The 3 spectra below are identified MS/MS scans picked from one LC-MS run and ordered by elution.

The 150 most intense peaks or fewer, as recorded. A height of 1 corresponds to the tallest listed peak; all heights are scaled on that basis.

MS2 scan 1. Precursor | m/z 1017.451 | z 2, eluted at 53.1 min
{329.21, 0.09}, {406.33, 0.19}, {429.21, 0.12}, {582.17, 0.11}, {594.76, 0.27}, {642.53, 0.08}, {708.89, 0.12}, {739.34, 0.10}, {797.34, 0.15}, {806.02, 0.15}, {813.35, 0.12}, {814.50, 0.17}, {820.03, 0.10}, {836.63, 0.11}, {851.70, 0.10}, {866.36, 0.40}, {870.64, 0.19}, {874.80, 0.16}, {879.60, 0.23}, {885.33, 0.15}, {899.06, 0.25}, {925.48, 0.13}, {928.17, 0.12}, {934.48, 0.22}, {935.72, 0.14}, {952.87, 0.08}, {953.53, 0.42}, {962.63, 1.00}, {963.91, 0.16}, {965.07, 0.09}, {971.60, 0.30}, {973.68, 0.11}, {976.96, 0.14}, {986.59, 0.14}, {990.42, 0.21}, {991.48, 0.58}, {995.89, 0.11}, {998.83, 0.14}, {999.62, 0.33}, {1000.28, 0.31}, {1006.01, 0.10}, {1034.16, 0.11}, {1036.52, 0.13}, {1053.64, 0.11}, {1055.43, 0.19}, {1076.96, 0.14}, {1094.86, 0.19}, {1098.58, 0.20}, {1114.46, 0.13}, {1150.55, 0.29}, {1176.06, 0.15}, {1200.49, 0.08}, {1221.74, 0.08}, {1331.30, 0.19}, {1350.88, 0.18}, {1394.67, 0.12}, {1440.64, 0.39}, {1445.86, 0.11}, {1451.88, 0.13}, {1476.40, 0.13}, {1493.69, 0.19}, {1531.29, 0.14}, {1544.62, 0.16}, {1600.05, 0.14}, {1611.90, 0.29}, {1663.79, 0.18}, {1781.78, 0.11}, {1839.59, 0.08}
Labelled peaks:
| m/z | ion |
|---|---|
| 962.63 | y9 |
| 1150.55 | y11 |
| 1221.74 | y12 |
| 1350.88 | y13 |
| 806.02 | y15(2+) |
| 879.60 | y16(2+) |
| 952.87 | y17(2+) |
| 813.35 | b6 |
| 971.60 | b8 |
| 1440.64 | b13 |
| 406.33 | b3-H2O |
| 866.36 | b7-H2O |
Ranking:
1. EM[+15.9949]FPYEASTPTGISASC[+71.0371]R, probability 90%
Protein: Lamina-associated polypeptide 2, isoforms beta/gamma (TMPO, P42167); Neutral mass: 2032.887 Da

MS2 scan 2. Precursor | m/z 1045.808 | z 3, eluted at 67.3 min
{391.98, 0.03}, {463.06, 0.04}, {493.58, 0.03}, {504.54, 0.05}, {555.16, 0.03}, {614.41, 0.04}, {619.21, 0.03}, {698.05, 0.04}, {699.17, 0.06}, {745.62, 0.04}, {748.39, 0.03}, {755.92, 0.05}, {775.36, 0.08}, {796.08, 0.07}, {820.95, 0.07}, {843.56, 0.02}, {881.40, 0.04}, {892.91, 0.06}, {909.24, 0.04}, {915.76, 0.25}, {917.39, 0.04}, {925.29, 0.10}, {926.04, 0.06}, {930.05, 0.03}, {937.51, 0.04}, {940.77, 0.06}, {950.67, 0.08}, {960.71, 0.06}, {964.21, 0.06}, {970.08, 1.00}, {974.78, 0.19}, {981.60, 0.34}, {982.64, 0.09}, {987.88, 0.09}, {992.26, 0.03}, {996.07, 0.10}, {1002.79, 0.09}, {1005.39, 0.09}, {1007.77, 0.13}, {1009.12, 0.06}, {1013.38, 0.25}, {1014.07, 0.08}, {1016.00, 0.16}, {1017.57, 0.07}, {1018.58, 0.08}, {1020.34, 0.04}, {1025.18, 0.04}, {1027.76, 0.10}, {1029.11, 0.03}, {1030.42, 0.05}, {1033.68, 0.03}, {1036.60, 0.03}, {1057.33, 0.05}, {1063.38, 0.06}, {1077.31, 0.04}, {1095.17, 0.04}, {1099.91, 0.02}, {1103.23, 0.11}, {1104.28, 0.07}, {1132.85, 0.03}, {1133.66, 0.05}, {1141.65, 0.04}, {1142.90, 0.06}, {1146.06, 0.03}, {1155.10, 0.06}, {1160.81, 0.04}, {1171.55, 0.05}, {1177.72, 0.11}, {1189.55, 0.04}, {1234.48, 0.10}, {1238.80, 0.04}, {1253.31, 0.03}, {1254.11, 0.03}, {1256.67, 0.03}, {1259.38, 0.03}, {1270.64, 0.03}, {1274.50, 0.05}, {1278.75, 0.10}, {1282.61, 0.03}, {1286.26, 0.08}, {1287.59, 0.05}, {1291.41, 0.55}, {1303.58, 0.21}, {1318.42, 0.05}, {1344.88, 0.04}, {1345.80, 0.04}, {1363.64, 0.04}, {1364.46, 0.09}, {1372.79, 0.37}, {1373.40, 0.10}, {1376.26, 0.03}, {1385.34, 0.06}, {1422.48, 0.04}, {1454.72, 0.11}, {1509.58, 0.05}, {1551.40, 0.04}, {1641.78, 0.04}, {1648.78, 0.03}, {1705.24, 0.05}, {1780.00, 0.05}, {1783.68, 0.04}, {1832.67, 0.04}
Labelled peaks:
| m/z | ion |
|---|---|
| 843.56 | y7 |
| 1303.58 | y11 |
| 925.29 | y16(2+) |
| 974.78 | y17(2+) |
| 1234.48 | y21(2+) |
| 1291.41 | y22(2+) |
| 1372.79 | y23(2+) |
| 970.08 | y24(3+) |
| 1007.77 | y25(3+) |
| 555.16 | b4 |
| 1287.59 | b10 |
| 1832.67 | b15 |
| 1189.55 | y10-NH3 |
| 1103.23 | b18(2+) or y19(2+) |
Ranking:
1. DIYYNNM[+15.9949]EEVC[+71.0371]GGEKPYLSPDILEEK, probability 90%
Protein: Atlastin-3 (ATL3, Q6DD88); Neutral mass: 3134.402 Da

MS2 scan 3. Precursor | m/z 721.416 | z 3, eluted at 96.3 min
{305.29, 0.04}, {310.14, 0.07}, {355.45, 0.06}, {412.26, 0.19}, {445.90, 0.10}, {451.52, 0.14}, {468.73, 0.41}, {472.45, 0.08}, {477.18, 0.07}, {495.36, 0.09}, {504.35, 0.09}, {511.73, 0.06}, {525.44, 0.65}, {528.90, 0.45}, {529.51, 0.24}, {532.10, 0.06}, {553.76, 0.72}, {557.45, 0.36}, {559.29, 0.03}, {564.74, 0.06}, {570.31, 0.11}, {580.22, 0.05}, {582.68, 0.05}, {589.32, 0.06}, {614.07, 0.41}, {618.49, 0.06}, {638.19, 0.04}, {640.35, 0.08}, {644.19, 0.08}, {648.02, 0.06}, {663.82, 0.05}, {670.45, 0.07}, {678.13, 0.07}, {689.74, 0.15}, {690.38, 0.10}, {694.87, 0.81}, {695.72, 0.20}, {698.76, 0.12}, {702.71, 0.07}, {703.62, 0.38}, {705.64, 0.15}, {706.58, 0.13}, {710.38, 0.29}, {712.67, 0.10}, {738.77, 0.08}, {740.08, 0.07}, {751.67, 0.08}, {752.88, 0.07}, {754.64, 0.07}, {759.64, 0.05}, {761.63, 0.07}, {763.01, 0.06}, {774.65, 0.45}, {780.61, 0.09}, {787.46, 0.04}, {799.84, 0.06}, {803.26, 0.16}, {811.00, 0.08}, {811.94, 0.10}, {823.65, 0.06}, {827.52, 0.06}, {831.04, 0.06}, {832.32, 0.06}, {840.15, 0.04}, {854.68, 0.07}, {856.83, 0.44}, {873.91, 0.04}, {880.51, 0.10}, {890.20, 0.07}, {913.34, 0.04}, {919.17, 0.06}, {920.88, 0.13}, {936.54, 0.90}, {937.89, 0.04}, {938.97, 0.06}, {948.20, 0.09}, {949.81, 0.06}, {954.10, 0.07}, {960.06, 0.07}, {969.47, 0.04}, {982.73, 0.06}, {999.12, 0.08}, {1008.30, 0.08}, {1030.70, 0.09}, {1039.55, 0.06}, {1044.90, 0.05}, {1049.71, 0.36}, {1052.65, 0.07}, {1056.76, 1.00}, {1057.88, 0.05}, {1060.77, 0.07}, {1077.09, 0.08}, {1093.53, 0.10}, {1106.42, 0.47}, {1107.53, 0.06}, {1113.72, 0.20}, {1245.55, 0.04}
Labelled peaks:
| m/z | ion |
|---|---|
| 774.65 | y6 |
| 1056.76 | y9 |
| 528.90 | y9(2+) |
| 1113.72 | y10 |
| 557.45 | y10(2+) |
| 614.07 | y11(2+) |
| 670.45 | y12(2+) |
| 811.94 | y15(2+) |
| 954.10 | y19(2+) |
| 982.73 | y20(2+) |
| 412.26 | b5 |
| 710.38 | b9 |
| 823.65 | b10 |
| 936.54 | b11 |
| 468.73 | b11(2+) |
| 1049.71 | b12 |
| 525.44 | b12(2+) |
| 553.76 | b13(2+) |
| 694.87 | b16(2+) |
| 856.83 | b19(2+) |
| 827.52 | y7-H2O |
| 803.26 | y15-H2O(2+) |
| 1057.88 | y9 isotope |
Ranking:
1. PTGGVGAVALLIGPNAPLIFER, probability 90%
Mods: none; Elemental formula: C100H164N26O27; Monoisotopic mass: 2161.2259 Da; Matched intensity: 56%; Neutral mass: 2161.226 Da; Order not fixed by the main ion series: P1-T2, G4-V5, G6-A7, V8-A9, P14-A16, P17-I19, F20-R22

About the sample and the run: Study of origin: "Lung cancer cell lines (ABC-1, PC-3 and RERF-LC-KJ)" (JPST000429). The sample was sourced from Homo sapiens. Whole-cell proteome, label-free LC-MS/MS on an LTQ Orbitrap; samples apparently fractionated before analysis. Sample details: strain: PC-3; material: cells; health: lung adenocarcinoma. Enzymatic digestion was performed using trypsin. Mass spectrometer LTQ Orbitrap, fragmentation CID. Fragment m/z values are accurate only to about 0.5.